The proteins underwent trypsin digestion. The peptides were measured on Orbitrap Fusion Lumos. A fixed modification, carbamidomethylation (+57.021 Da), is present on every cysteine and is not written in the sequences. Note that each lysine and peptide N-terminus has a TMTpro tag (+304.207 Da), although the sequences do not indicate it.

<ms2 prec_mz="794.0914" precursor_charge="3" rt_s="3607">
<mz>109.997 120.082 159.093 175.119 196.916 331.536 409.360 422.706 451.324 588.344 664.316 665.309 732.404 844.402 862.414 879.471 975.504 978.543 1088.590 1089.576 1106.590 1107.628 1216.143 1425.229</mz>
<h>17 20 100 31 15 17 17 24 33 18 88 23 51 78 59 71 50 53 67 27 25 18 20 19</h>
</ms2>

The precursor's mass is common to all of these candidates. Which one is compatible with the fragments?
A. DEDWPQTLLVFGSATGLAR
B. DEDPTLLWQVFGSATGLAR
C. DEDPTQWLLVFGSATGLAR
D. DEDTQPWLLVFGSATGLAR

The answer is B. Matched b and y ion counts: 6 for A, 10 for B, 7 for C and 6 for D.

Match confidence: almost certain, 99%
Fragment ions: 159.093 Imm-W, 664.316 b3, 844.402 b5-H2O, 879.471 y9, 1088.590 b7, 862.414 b5, 978.543 y10, 732.404 y8, 975.504 b6, 175.119 y1, 1089.576 y11-NH3, 1106.590 y11, 120.082 Imm-F, 588.344 y6